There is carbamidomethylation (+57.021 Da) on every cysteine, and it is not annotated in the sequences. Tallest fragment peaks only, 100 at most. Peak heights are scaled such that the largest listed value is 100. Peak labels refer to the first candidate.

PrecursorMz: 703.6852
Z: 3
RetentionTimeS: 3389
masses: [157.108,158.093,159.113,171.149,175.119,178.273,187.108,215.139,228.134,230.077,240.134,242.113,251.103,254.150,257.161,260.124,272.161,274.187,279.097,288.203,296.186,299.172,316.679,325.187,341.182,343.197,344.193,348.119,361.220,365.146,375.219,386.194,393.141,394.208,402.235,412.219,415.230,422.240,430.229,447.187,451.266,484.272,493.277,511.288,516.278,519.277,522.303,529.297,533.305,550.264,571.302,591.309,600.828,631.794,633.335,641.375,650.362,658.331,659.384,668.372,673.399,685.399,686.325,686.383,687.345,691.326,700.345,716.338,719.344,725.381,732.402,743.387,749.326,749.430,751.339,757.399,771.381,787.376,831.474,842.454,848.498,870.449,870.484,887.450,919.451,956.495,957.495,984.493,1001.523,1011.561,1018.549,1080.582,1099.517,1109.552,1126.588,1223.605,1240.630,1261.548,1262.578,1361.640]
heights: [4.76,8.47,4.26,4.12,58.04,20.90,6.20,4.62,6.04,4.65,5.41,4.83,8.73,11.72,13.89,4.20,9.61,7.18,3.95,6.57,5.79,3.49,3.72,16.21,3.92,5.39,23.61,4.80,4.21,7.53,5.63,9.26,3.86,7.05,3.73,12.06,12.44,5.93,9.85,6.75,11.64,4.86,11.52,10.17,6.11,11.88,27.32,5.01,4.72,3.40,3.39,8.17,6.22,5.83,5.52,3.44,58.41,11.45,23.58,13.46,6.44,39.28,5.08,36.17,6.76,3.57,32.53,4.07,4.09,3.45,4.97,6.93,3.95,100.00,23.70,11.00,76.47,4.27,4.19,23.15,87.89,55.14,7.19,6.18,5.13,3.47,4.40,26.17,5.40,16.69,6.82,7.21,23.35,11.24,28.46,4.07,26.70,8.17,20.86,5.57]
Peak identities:
175.12,y1
288.20,y2
451.27,y3
522.30,y4
650.36,y5
749.43,y6
375.22,y6^2
848.50,y7
1011.56,y8
1126.59,y9
1223.61,y10
716.34,b6
787.38,b7
1261.55,b11
157.11,y1-H2O
158.09,y1-NH3
633.34,y5-NH3
732.40,y6-NH3
831.47,y7-NH3
1109.55,y9-NH3
919.45,y16-H2O^2
299.17,internal-VQA
Candidate sequences:
1. RPVM[Oxidation]SEAVN[Ammonia-loss]DYVVQAYIR, probability 0.50

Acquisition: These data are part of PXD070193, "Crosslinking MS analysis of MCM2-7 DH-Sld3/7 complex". The sample material stems from Saccharomyces cerevisiae. Conditions of this sample: run type: fraction series; material: purified MCM2-7 double hexamer-Sld3/Sld7 protein complex; treatment: BS3 crosslinking; dose: 5 mM BS3; extract: tryptic peptides, size exclusion enriched crosslinked peptides; fraction: SEC fraction 9. Proteins were cut into peptides with trypsin. The measurements were made on Orbitrap Fusion Lumos.